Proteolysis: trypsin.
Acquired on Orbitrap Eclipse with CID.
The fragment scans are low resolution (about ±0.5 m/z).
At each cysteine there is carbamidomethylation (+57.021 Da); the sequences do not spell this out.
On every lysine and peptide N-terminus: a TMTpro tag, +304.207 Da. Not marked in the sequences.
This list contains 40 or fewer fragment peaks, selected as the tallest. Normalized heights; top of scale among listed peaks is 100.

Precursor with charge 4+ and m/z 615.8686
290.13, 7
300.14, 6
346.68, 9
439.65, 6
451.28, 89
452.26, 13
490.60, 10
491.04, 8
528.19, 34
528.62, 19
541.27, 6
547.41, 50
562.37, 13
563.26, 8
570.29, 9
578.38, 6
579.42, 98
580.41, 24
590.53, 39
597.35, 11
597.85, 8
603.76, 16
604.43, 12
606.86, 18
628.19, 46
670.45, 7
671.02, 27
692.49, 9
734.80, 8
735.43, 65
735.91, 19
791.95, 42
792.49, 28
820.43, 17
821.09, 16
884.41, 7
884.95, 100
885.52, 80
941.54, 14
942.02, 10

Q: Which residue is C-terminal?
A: Lysine (K).

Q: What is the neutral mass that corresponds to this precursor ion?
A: Using (m/z − 1.00728) × 4, the mass is 2459.445 Da.

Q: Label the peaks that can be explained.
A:
- y_2^2+, 290.13
- y_3^2+, 346.68
- y_5^2+, 439.65
- y_1, 451.28
- y_1 iso1, 452.26
- y_2-17, 562.37
- y_2, 579.42
- y_2 iso1, 580.41
- b_5^2+, 597.35
- b_6^2+, 671.02
- y_3, 692.49
- b_7^2+, 735.43
- b_8^2+, 791.95
- b_9^2+, 820.43
- b_10^2+, 884.95
- b_11^2+, 941.54

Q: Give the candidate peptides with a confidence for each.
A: LVKDEFEIGELQK
Posterior probability: 0.99

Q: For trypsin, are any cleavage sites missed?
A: Missed after K3; count 1.

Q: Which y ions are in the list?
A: y1, y2, y3 and y5.

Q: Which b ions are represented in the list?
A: b5, b6, b7, b8, b9, b10 and b11.